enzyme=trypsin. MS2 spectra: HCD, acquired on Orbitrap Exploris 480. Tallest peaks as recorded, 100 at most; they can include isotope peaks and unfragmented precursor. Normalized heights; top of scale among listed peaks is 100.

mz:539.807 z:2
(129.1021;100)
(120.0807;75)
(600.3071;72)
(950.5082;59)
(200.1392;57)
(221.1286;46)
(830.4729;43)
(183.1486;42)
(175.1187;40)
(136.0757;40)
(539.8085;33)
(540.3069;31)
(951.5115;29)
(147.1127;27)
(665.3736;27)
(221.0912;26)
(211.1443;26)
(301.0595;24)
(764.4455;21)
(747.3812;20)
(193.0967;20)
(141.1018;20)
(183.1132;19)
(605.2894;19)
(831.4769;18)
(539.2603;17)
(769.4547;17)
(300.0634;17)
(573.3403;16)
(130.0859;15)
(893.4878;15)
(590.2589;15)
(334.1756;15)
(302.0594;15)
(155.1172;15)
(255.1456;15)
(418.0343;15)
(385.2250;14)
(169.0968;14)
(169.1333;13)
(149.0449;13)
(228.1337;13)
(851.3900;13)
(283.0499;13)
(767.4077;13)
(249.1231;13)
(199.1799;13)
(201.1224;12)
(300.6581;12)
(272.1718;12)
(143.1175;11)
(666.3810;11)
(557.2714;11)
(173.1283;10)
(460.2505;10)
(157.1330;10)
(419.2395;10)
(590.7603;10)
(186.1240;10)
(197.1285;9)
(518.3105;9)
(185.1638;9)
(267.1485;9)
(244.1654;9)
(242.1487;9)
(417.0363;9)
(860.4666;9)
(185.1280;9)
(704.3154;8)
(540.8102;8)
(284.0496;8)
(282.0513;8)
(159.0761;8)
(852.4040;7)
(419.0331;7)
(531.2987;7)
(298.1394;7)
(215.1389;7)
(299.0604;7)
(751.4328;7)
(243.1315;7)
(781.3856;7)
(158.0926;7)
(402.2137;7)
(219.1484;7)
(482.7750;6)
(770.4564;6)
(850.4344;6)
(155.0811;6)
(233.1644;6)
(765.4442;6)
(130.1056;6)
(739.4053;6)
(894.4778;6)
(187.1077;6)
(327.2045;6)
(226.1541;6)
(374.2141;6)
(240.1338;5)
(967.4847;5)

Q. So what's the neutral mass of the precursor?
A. 1077.599 Da, i.e. (m/z − 1.00728) × 2.

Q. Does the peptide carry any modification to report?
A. No modifications to list.

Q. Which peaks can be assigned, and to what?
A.
* 120.0807 = immonium F
* 158.0926 = y1-17
* 169.0968 = b2-17
* 175.1187 = y1
* 186.1240 = b2
* 255.1456 = y2-17
* 272.1718 = y2
* 298.1394 = b3-17
* 374.2141 = y6-17^2
* 402.2137 = y3-17
* 419.2395 = y3
* 518.3105 = y4
* 539.8085 = parent^2
* 540.3069 = parent^2 13C
* 540.8102 = parent^2 13C2
* 665.3736 = y5
* 666.3810 = y5 13C
* 764.4455 = y6
* 765.4442 = y6 13C
* 893.4878 = y7
* 950.5082 = y8
* 951.5115 = y8 13C

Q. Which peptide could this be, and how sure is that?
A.
#1 KGEVFVFPR	very strong, 99%

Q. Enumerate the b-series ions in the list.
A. b2.

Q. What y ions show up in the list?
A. y1, y2, y3, y4, y5, y6, y7 and y8.

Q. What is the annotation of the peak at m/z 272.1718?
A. The peak at m/z 272.1718 is y2: the last 2 residues (PR), charge 1+.